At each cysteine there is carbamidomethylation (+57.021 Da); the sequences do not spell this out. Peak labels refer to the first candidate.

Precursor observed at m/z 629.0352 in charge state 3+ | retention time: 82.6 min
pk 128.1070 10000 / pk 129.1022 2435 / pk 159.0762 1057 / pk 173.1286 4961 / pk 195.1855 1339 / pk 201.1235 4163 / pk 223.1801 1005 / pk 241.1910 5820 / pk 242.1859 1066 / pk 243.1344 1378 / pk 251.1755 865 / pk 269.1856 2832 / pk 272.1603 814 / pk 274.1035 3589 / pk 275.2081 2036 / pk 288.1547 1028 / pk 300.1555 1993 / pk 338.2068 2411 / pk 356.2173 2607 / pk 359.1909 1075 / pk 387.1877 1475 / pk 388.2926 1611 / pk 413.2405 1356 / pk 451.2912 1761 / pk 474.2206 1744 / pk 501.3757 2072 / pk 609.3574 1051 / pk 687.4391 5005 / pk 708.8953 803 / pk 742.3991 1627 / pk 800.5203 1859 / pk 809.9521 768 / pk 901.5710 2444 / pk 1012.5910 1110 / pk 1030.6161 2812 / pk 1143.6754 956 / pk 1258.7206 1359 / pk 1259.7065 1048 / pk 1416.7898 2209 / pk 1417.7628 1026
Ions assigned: 275.2081 -> y(2) +KK; 388.2926 -> y(3) +L; 501.3757 -> y(4) +I; 687.4391 -> y(6) +GE; 800.5203 -> y(7) +I; 901.5710 -> y(8) +T; 451.2912 -> y(8)²⁺; 1030.6161 -> y(9) +E; 1258.7206 -> y(11) +DI; 1416.7898 -> y(13) +SA; 708.8953 -> y(13)²⁺; 269.1856 -> b(2) +[Acetyl]-IL; 356.2173 -> b(3) +S; 742.3991 -> b(7); 129.1022 -> y(1)-H2O; 1012.5910 -> y(9)-H2O; 251.1755 -> b(2)-H2O; 338.2068 -> b(3)-H2O; 609.3574 -> b(6)-H2O; 128.1070 -> a(1); 241.1910 -> a(2); 159.0762 -> internal SA; 173.1286 -> internal LS-CO; 201.1235 -> internal LS; 242.1859 -> internal LK; 243.1344 -> internal IE; 272.1603 -> internal ISA; 274.1035 -> internal SAD; 288.1547 -> internal SIS; 300.1555 -> internal ADI; 359.1909 -> internal SISA; 387.1877 -> internal ISAD; 413.2405 -> internal IGEI
ID: [Acetyl]-ILSISADIETIGEILKK - 0.99
Calculated monoisotopic mass: 1884.0819 Da
Mass error: +1.0 ppm
Share of listed intensity explained: 91%
Neutral mass: 1884.084 Da
Order taken from the database: I1-L2, S5-A6, G12-E13

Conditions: Species sampled: Homo sapiens. The sample: clinical group: histologically normal; time: adult; material: B cells; extract: SDS-PAGE gel protein fractionation; method: gel fractionation, LTQ Orbitrap Elite; fraction: 13. enzyme=trypsin. Peptides were fragmented with HCD.